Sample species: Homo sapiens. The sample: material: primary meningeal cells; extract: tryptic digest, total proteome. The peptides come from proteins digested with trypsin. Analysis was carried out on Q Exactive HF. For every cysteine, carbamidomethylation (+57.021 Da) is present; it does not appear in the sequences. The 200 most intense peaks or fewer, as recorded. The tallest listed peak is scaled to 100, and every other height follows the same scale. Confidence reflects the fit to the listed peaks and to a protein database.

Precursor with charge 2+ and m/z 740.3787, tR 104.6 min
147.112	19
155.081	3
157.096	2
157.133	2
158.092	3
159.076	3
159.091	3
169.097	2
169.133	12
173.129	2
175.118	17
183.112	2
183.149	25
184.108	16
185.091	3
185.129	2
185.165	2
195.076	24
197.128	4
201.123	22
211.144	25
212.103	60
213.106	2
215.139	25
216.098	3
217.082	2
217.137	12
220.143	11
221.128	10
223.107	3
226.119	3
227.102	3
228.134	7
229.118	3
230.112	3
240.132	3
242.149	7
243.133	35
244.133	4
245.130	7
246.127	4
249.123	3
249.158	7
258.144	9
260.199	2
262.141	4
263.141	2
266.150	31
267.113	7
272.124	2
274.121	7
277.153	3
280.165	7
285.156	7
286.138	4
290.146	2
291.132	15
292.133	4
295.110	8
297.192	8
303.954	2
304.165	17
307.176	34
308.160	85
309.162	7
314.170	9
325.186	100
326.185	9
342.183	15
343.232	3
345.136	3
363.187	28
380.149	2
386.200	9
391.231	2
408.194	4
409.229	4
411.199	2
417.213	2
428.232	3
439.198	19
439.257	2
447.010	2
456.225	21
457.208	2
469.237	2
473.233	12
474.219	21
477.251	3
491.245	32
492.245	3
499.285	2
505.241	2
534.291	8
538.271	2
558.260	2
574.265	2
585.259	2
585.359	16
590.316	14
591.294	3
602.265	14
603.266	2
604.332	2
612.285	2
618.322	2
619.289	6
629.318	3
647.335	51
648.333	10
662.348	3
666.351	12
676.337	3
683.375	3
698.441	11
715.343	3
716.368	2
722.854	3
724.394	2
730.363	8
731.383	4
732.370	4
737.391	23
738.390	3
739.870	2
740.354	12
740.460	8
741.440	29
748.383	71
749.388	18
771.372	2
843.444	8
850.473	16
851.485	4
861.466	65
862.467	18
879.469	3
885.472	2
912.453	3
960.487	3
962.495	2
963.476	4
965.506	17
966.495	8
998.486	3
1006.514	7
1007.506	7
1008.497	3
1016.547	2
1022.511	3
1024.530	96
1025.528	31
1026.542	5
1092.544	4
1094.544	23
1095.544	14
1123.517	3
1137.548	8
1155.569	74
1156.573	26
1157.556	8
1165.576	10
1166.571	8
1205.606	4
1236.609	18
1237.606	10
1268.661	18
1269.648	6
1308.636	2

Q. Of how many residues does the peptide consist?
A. 13 residues in total.

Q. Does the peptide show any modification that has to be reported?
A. Modifications to report: none.

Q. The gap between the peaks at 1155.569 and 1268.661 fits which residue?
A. Observed 113.092, residue mass 113.084, matched to leucine or isoleucine (L/I).

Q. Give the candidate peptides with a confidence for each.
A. NPLMYLTGVQTDK
Confidence in the match: high, 99%

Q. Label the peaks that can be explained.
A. b3 = 325.186, y9 = 1024.530, b3-NH3 = 308.160, y10 = 1155.569, y7 = 748.383, y8 = 861.466, b2 = 212.103, y6 = 647.335, b3-H2O = 307.176, y4 = 491.245, y9 13C = 1025.528, y3 = 363.187, y10 13C = 1156.573, internal PL = 211.144, internal LT = 215.139, internal PL-CO = 183.149, b2-NH3 = 195.076, y4-NH3 = 474.219, b4 = 456.225, y1 = 147.112, b4-NH3 = 439.198, y7 13C = 749.388, y8 13C = 862.467, y11 = 1268.661, a2 = 184.108, internal PLM = 342.183, b5-NH3 = 602.265, y5 = 590.316, internal LM-CO = 217.137, y4-H2O = 473.233, y6 13C = 648.333, internal TGV = 258.144, internal TGVQ = 386.200, internal MY = 295.110, a3 = 297.192, y9-NH3 = 1007.506, internal LM = 245.130, y9-H2O = 1006.514, internal MY-CO = 267.113, internal YL-CO = 249.158, b3-NH3 13C = 309.162, internal VQ = 228.134, internal GVQ = 285.156, b5 = 619.289, b6 = 732.370, internal LT-H2O = 197.128, y2 = 262.141, internal LMY = 408.194, b6-NH3 = 715.343, internal QT = 230.112, a4 = 428.232, internal YL = 277.153, internal TGV-H2O = 240.132, internal TG = 159.076, y4 13C = 492.245, a5 = 591.294, internal GV = 157.096, b2 13C = 213.106, b5-NH3 13C = 603.266, internal TD = 217.082